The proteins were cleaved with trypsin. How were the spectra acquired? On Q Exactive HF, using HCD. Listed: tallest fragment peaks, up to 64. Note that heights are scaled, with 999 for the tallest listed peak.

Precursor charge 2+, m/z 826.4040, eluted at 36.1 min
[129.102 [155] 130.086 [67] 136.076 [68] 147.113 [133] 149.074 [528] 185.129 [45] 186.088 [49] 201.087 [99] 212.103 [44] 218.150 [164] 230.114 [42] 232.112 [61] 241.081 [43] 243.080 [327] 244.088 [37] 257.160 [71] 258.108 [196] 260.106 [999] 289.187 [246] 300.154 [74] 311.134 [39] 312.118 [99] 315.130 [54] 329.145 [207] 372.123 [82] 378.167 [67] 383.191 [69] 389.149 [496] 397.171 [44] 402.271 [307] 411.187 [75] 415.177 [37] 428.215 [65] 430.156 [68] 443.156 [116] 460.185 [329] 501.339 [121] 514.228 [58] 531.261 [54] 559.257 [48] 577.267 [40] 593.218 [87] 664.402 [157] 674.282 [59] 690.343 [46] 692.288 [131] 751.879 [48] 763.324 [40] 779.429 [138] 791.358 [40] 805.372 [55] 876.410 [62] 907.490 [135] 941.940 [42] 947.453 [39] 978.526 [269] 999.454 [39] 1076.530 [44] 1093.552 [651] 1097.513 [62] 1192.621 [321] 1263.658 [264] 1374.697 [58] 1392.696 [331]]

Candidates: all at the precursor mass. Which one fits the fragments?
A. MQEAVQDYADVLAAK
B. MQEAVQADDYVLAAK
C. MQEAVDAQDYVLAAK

Option C, MQEAVDAQDYVLAAK. Count of matched b and y ions: 13 for A, 15 for B and 18 for C.

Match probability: 99%
Peaks accounted for: 147.113 [y(1) +K]; 218.150 [y(2) +A]; 289.187 [y(3) +A]; 402.271 [y(4) +L]; 501.339 [y(5) +V]; 664.402 [y(6) +Y]; 779.429 [y(7) +D]; 907.490 [y(8) +Q]; 978.526 [y(9) +A]; 1093.552 [y(10) +D]; 1192.621 [y(11) +V]; 1263.658 [y(12) +A]; 1392.696 [y(13) +E]; 260.106 [b(2) +MQ]; 389.149 [b(3) +E]; 460.185 [b(4) +A]; 559.257 [b(5) +V]; 674.282 [b(6) +D]; 129.102 [y(1)-H2O]; 130.086 [y(1)-NH3]; 1076.530 [y(10)-NH3]; 1374.697 [y(13)-H2O]; 751.879 [y(14)-H2O++]; 243.080 [b(2)-NH3]; 372.123 [b(3)-NH3]; 443.156 [b(4)-NH3]; 232.112 [a(2)]; 531.261 [a(5)]; 185.129 [internal LA]; 201.087 [internal EA]; 230.114 [internal QE-CO]; 258.108 [internal QE]; 300.154 [internal EAV]; 311.134 [internal QEA-H2O]; 315.130 [internal DAQ]; 329.145 [internal QEA]; 378.167 [internal DYV]; 428.215 [internal QEAV]; 430.156 [internal DAQD]; 136.076 [Imm-Y]